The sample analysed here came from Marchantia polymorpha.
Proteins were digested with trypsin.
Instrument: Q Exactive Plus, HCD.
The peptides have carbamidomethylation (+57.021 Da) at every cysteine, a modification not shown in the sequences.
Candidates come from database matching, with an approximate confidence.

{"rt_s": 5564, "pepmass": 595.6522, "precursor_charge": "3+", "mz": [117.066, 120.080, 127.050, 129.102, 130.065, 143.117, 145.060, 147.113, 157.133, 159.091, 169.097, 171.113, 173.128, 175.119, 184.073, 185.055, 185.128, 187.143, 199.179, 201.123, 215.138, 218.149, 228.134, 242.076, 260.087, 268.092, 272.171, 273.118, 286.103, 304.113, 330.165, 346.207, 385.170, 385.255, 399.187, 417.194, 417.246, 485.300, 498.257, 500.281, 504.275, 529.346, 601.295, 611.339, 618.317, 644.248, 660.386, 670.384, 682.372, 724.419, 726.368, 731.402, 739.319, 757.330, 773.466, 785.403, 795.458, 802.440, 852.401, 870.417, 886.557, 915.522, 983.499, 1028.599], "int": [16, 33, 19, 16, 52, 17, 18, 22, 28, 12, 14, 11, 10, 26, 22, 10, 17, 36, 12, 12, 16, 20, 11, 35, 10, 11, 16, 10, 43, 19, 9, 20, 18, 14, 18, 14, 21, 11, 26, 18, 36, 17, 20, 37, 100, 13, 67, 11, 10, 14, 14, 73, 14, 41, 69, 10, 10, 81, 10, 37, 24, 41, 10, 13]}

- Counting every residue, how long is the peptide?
  Number of residues: 18.

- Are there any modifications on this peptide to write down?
  Nope.

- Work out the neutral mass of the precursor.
  A neutral mass of 1783.935 Da follows from (m/z − 1.00728) × 3.

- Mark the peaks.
  y6+ = 618.317, y8+ = 802.440, y7+ = 731.402, b8+ = 757.330, y9+ = 915.522, b9+ = 870.417, internal PASELL = 611.339, y5+ = 504.275, b3-H2O+ = 242.076, internal LA-CO = 157.133, internal PASEL = 498.257, y1+ = 147.113, y4+ = 417.246, y2+ = 218.149, y3+ = 346.207, y6-NH3+ = 601.295, b2-H2O+ = 127.050, internal PASE = 385.170, b2+ = 145.060, internal LA = 185.128, y1-H2O+ = 129.102, a2+ = 117.066, internal PA = 169.097, b8-H2O+ = 739.319, b7+ = 644.248, y10+ = 1028.599, y2-NH3+ = 201.123, y13-H2O++ = 670.384, internal LN = 228.134, b10+ = 983.499, b3+ = 260.087, b9-H2O+ = 852.401, internal NSA = 273.118, internal SEL = 330.165

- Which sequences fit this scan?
  1) GSDPASELLLALNSAQAK [99%]

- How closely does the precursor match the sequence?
  Against the calculated m/z of 595.6511, the error is +1.8 ppm.

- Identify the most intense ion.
  The peak at m/z 618.317 comes from y6+, that is, the last 6 residues (NSAQAK), charge 1+.